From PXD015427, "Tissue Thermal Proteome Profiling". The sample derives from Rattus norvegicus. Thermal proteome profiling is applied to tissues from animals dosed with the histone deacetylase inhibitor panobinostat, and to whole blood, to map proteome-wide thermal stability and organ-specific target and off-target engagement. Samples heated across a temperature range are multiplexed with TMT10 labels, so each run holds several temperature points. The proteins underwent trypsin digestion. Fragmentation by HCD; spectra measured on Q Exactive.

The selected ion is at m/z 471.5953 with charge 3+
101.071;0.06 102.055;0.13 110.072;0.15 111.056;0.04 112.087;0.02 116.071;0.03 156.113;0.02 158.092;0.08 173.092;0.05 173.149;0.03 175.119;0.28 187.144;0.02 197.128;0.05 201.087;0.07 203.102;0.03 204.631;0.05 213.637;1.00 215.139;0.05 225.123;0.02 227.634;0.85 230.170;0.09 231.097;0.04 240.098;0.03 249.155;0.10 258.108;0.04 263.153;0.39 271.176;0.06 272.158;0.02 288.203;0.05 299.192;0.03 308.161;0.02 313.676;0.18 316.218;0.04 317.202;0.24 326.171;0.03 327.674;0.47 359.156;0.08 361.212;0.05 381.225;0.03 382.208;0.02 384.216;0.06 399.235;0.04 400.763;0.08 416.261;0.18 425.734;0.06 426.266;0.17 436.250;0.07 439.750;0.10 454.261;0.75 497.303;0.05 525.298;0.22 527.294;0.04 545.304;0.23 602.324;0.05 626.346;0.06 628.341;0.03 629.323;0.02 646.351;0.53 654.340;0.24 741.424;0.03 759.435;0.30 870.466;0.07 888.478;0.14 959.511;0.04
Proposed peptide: [+229.1629]-SHAELTEQIR
Conf.: confident, 99%
PTMs: a TMT 6/10/11-plex tag on the N-terminus | Formula: C57[13C]4H102N17[15N]O20 | Precursor error: +1.3 ppm | Explained intensity: 77% | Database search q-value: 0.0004 | Protein: MIA SH3 domain ER export factor 3 (Mia3, A0ABK0LMS4) | Protein positions: 1439-1448 | Neutral mass: 1411.764 Da | Stretches of unproven order: none
Fragment matches: 227.634 is b2^2, 454.261 is b2, 646.351 is y5, 327.674 is b4^2, 263.153 is b3^2, 759.435 is y6, 175.119 is y1, 317.202 is b1, 654.340 is b4, 545.304 is y4, 525.298 is b3, 416.261 is y3, 426.266 is a2, 110.072 is immonium H, 888.478 is y7, 102.055 is immonium E, 230.170 is tag ion, 158.092 is y1-17, 359.156 is int(TEQ), 201.087 is int(AE), 436.250 is b2-18, 870.466 is y7-18, 271.176 is y2-17, 101.071 is immonium Q, 425.734 is b6-18^2, 626.346 is a4, 384.216 is b5^2, 215.139 is int(LT), 197.128 is int(LT-18), 497.303 is a3, 288.203 is y2, 173.092 is int(AE-28), 959.511 is y8, 258.108 is int(EQ), 231.097 is int(TE), 527.294 is y4-18, 399.235 is y3-17, 203.102 is int(TE-28), 628.341 is y5-18, 741.424 is y6-18, 240.098 is int(EQ-18), 629.323 is y5-17, 112.087 is immonium R-17, 187.144 is int(LT-28)